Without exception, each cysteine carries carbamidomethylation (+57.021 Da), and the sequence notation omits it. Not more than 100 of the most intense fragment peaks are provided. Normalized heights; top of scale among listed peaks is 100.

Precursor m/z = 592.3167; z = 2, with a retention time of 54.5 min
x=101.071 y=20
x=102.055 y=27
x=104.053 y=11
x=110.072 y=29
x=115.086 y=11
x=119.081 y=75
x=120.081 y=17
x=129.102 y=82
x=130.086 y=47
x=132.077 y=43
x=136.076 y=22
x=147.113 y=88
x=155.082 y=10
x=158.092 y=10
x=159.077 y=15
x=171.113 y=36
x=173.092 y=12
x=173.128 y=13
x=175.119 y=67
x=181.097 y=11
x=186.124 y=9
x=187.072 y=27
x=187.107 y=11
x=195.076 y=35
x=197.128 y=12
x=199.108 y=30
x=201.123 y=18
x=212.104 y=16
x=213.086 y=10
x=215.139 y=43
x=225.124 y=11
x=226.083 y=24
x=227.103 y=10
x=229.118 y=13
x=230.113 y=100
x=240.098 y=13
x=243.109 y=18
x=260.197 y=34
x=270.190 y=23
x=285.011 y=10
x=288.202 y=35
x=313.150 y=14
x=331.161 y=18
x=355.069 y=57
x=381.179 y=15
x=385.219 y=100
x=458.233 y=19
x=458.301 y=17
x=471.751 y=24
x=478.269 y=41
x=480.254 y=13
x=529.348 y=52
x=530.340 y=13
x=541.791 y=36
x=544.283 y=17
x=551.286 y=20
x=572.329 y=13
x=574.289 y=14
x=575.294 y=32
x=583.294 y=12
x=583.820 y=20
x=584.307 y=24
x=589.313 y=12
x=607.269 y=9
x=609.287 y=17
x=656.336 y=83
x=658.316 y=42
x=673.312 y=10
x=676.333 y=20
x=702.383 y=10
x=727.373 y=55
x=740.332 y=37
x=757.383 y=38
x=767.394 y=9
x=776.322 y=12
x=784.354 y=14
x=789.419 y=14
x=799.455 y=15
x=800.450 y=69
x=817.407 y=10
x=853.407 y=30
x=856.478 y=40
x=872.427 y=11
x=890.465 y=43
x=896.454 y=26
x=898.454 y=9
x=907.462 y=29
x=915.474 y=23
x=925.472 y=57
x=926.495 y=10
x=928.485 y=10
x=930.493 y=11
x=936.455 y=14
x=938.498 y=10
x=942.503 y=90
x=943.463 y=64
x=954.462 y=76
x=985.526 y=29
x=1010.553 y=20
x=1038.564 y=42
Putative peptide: TPEGGAVLFHR (90%)
Modified residues: none; Molecular formula: C53H82N16O15; Calculated mass: 1182.6146 Da; Explained intensity: 13%; Backbone bonds with an ion: 6 of 10
Peak identities: y1 = 175.119, y8 = 856.478, a2 = 171.113, y10++ = 541.791, b2 = 199.108, y9 = 985.526, Imm-H = 110.072, Imm-E = 102.055, Imm-F = 120.081, y7 = 799.455, y4 = 572.329, b2-H2O = 181.097, y1-NH3 = 158.092
Probably mixed in: TQTLMEVSM[Oxidation]K [z=2] - y1 = 147.113, b2 = 230.113, b3 = 331.161, y3 = 381.179, y5 = 609.287, y6 = 740.332, y8 = 954.462

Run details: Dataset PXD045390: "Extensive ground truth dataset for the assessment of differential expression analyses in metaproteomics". The digest was prepared with trypsin. The fragmentation method was HCD, and the measurements were made on Orbitrap Exploris 480.